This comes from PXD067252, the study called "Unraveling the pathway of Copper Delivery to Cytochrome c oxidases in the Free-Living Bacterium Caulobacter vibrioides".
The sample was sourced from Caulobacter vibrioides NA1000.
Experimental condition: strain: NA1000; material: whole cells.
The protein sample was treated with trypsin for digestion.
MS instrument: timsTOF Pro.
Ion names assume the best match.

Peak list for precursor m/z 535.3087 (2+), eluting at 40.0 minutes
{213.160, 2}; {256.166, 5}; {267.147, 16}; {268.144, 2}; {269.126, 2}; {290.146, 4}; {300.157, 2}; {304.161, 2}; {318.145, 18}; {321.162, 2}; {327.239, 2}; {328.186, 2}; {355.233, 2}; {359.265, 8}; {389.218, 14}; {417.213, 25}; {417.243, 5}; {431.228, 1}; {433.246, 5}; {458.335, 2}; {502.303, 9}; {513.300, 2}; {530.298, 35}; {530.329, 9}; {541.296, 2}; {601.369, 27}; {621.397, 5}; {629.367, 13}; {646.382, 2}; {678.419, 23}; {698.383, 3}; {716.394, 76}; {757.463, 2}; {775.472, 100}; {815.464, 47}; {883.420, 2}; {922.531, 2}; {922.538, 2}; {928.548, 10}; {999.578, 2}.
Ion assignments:
m/z 359.265: y3
m/z 458.335: y4
m/z 621.397: y5
m/z 678.419: y6
m/z 775.472: y7
m/z 922.538: y8
m/z 267.147: a2
m/z 318.145: PGY internal
m/z 417.213: PGYV internal
m/z 433.246: GYVL internal
m/z 530.298: PGYVL internal
m/z 629.367: PGYVLV internal
Top candidate: FFPGYVLVK
Chance of being right: 99%
Mods: none
Chemical formula: C56H80N10O11
Calculated monoisotopic mass: 1068.6008 Da
Explained intensity: 51%
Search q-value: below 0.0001
Protein match: Transcription termination/antitermination protein NusG (nusG, A0A0H3CCY8)
Residues: 68-76
Observed mass: 1068.603 Da
Probable co-eluting peptide: AALVDALLER, 2+, precursor 535.81. Ions: b3 256.166, y2 304.161, b4 355.233, y3 417.243, y4 530.329, b6 541.296, y5 601.369, y6 716.394, y7 815.464, y8 928.548, y9 999.578